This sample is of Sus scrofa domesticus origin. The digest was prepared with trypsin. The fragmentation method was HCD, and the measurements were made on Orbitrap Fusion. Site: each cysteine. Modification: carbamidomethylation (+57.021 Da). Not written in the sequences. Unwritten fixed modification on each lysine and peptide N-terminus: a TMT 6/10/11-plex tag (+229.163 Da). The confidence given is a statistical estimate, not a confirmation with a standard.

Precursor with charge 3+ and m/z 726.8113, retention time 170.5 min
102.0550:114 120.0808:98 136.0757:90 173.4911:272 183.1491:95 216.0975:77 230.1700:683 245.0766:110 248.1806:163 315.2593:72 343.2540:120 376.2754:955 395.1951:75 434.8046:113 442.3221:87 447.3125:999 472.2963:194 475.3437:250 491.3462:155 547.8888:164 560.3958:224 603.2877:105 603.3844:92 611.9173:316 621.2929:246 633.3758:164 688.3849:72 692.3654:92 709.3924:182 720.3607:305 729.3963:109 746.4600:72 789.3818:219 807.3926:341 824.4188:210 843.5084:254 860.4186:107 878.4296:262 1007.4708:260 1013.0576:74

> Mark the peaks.
| m/z | ion |
|---|---|
| 376.2754 | y1 +K |
| 447.3125 | y2 +A |
| 633.3758 | y4 +GE |
| 746.4600 | y5 +I |
| 843.5084 | y6 +P |
| 434.8046 | b4²⁺ |
| 491.3462 | b5²⁺ +L |
| 547.8888 | b6²⁺ +L |
| 611.9173 | b7²⁺ +Q |
| 102.0550 | imm(E) |
| 230.1700 | intact tag |

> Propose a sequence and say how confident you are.
AKPLLLQLPIGEAK
Posterior probability: 99%

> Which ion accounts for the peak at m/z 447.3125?
The peak at m/z 447.3125 is the ion y2, which here means the last 2 residues (AK), charge 1+.

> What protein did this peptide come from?
Ribosome-releasing factor 2, mitochondrial (GFM2, A0A4X1SRA1), residues 711 to 724; it is shared, with other genes numbering 1.